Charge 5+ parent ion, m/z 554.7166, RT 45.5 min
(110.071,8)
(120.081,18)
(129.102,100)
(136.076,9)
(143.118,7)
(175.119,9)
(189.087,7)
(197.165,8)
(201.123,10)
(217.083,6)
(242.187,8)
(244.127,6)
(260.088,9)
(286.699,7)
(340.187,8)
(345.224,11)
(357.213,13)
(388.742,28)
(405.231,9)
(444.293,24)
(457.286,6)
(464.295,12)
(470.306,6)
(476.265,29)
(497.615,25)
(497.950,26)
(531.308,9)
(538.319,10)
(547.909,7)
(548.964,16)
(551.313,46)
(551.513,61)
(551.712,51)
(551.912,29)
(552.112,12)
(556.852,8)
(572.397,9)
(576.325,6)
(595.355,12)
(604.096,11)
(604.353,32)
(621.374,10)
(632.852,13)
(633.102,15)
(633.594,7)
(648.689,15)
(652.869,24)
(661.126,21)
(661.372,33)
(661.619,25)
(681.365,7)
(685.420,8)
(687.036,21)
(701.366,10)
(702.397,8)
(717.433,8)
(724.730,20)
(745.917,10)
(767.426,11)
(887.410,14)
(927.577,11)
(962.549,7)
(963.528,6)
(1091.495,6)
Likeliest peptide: KLDIKLDSEDKDKEGKPLLKAVMR
ID confidence: near certain
PTMs: none
Calculated mass: 2768.5470 Da
Mass error: -0.1 ppm
Bonds covered: 16 of 23
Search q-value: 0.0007
Neutral mass: 2768.547 Da
Assignments:
(110.071,8) unknown
(120.081,18) unknown
(129.102,100) unknown
(136.076,9) unknown
(143.118,7) unknown
(175.119,9) y_1
(189.087,7) unknown
(197.165,8) unknown
(201.123,10) unknown
(217.083,6) unknown
(242.187,8) b_2
(244.127,6) unknown
(260.088,9) unknown
(286.699,7) unknown
(340.187,8) b_3-NH3
(345.224,11) unknown
(357.213,13) b_3
(388.742,28) unknown
(405.231,9) y_3
(444.293,24) unknown
(457.286,6) y_12^3+
(464.295,12) y_8^2+
(470.306,6) b_4
(476.265,29) y_4
(497.615,25) unknown
(497.950,26) unknown
(531.308,9) unknown
(538.319,10) y_14^3+
(547.909,7) unknown
(548.964,16) unknown
(551.313,46) precursor-NH3^5+
(551.513,61) precursor-NH3^5+ iso1
(551.712,51) precursor-NH3^5+ iso2
(551.912,29) precursor-NH3^5+ iso3
(552.112,12) unknown
(556.852,8) y_10^2+
(572.397,9) unknown
(576.325,6) unknown
(595.355,12) unknown
(604.096,11) unknown
(604.353,32) y_5
(621.374,10) y_11^2+
(632.852,13) unknown
(633.102,15) unknown
(633.594,7) unknown
(648.689,15) y_17^3+
(652.869,24) unknown
(661.126,21) unknown
(661.372,33) unknown
(661.619,25) unknown
(681.365,7) unknown
(685.420,8) y_12^2+
(687.036,21) y_18^3+
(701.366,10) unknown
(702.397,8) unknown
(717.433,8) y_6
(724.730,20) y_19^3+
(745.917,10) unknown
(767.426,11) y_20^3+
(887.410,14) unknown
(927.577,11) y_8
(962.549,7) unknown
(963.528,6) y_17-H2O^2+
(1091.495,6) unknown
Looks chimeric with: GDSVDKVADGFKVVAR (3+, m/z 554.96): 260.088 (b_3) | 345.224 (y_3) | 444.293 (y_4) | 887.410 (b_9) | 962.549 (y_9) | 1091.495 (b_11)

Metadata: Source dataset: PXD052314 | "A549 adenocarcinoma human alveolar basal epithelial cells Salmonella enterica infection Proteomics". Species listed for the study: Escherichia coli and Homo sapiens. Sample conditions: strain: A549; material: cells. No digest: the peptides were measured without adding a protease. Instrument = Orbitrap Exploris 480; fragmentation = HCD.